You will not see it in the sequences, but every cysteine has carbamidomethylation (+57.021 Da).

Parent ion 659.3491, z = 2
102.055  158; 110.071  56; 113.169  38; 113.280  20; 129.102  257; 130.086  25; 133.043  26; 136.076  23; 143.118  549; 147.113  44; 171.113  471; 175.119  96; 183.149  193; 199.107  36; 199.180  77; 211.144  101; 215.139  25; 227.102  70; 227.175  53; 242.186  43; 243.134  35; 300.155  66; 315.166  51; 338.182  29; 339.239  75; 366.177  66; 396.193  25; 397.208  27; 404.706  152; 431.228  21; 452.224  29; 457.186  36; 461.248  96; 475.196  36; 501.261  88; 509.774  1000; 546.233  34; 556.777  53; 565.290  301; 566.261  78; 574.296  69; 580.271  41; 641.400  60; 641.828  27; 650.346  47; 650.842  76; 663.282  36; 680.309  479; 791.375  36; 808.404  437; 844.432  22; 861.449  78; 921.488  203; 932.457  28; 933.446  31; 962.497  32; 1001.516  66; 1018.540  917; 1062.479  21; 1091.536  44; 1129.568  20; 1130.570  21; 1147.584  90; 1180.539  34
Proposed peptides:
1. GLEPLKNNNYR (0.99)
Mods: none
Formula: C57H92N18O18
Intensity explained: 83%
Bonds covered: 9 of 10
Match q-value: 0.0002
Protein match: Glutamate--cysteine ligase catalytic subunit (GCLC, P48506)
Organism: Homo sapiens
Neutral mass: 1316.684 Da
Order taken from the database: G1-L2
Labelled peaks: 175.119 (y1), 338.182 (y2), 452.224 (y3), 566.261 (y4), 680.309 (y5), 808.404 (y6), 404.706 (y6²⁺), 921.488 (y7), 461.248 (y7²⁺), 1018.540 (y8), 509.774 (y8²⁺), 1147.584 (y9), 574.296 (y9²⁺), 171.113 (b2), 300.155 (b3), 397.208 (b4), 663.282 (y5-NH3), 791.375 (y6-NH3), 396.193 (y6-NH3²⁺), 1001.516 (y8-NH3), 501.261 (y8-NH3²⁺), 1129.568 (y9-H2O), 565.290 (y9-H2O²⁺), 962.497 (b9-H2O), 143.118 (a2), 650.346 (parent-H2O²⁺), 183.149 (internal PL-CO), 199.107 (internal EP-CO), 211.144 (internal PL), 215.139 (internal LE-CO), 227.102 (internal EP), 242.186 (internal LK), 243.134 (internal LE), 339.239 (internal PLK), 102.055 (imm E), 136.076 (imm Y), 650.842 (parent-H2O²⁺ isotope), 1130.570 (y9-H2O isotope)

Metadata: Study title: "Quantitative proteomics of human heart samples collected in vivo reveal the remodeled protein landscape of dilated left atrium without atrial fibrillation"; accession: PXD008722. Organism(s): Homo sapiens. Sample conditions: material: right atrium biopsy; clinical group: mitral valve regurgitation; fraction: 10. Enzymatic digestion was performed using trypsin. Peptides were fragmented with HCD and the spectra were recorded on Q Exactive.